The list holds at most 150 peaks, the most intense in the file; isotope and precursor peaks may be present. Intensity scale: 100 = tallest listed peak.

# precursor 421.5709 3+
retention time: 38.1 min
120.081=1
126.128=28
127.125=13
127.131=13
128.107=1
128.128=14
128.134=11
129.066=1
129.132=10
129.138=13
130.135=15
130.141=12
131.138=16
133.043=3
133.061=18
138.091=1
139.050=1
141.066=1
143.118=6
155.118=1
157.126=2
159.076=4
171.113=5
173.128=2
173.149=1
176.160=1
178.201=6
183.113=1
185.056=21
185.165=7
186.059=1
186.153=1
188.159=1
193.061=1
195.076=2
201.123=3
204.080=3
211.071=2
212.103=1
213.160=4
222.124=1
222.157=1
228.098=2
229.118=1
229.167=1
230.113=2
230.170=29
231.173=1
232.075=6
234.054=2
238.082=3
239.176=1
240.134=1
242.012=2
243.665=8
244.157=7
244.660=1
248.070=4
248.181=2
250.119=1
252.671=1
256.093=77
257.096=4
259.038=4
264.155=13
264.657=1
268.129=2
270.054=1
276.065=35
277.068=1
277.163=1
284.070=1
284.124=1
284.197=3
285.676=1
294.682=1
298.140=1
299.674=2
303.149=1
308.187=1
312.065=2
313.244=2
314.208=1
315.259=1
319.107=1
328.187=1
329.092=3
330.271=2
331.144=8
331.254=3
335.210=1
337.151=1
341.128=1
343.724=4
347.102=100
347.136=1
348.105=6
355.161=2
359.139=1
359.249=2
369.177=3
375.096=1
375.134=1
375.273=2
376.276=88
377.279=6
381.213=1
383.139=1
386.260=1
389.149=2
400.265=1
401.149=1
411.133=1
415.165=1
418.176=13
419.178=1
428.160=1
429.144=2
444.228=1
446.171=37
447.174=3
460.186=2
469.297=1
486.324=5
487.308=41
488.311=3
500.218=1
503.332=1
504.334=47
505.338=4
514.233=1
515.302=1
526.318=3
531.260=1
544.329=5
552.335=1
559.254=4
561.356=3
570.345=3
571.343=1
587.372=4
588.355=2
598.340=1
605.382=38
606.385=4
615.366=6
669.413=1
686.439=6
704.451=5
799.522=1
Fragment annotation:
376.276 → y1
504.334 → y2
252.671 → y2++
605.382 → y3
704.451 → y4
276.065 → b2
347.102 → b3
446.171 → b4
559.254 → b5
359.249 → y1-NH3
486.324 → y2-H2O
487.308 → y2-NH3
244.157 → y2-NH3++
587.372 → y3-H2O
588.355 → y3-NH3
294.682 → y3-NH3++
686.439 → y4-H2O
343.724 → y4-H2O++
799.522 → y5-H2O
400.265 → y5-H2O++
329.092 → b3-H2O
428.160 → b4-H2O
248.070 → a2
319.107 → a3
418.176 → a4
531.260 → a5
143.118 → internal-AV-CO
171.113 → internal-AV
173.128 → internal-VT-CO
183.113 → internal-VT-H2O
185.165 → internal-VI-CO
201.123 → internal-VT
204.080 → internal-C(cam)A-CO
212.103 → internal-TQ-H2O
213.160 → internal-VI
230.113 → internal-TQ
232.075 → internal-C(cam)A
284.197 → internal-AVI
314.208 → internal-IVT
331.144 → internal-C(cam)AV
444.228 → internal-C(cam)AVI
133.043 → imm(C(cam))
230.170 → whole tag
126.128 → reporter ion
127.125 → reporter ion
127.131 → reporter ion
128.128 → reporter ion
128.134 → reporter ion
129.132 → reporter ion
129.138 → reporter ion
130.135 → reporter ion
130.141 → reporter ion
131.138 → reporter ion
231.173 → whole tag isotope
244.660 → y2-NH3++ isotope
277.068 → b2 isotope
348.105 → b3 isotope
377.279 → y1 isotope
419.178 → a4 isotope
447.174 → b4 isotope
488.311 → y2-NH3 isotope
505.338 → y2 isotope
606.385 → y3 isotope
ID: DC(cam)AVIVTQK(tmt)
Reliability: near certain
Other possibilities: none
Mods: carbamidomethylation on C2 and a TMT 6/10/11-plex tag on K9
Molecular formula: C51[13C]4H96N13[15N]O17S
Monoisotopic mass: 1261.6903 Da
Intensity explained: 73%
From protein: Proteasome subunit alpha type-6 (Psma6, Q9QUM9)
Protein's organism: Mus musculus

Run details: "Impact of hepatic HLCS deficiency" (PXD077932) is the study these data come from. The sample was taken from Mus musculus. Recorded for this sample: run type: fraction series; material: liver; genotype: Hlcs floxed; time: 24 h fasted; tmt mix: eGFP-injected control and iCre-injected Hlcs liver knockout; fraction: 23. The proteins were cleaved with trypsin. Instrument: Orbitrap Fusion Lumos; fragmentation: HCD.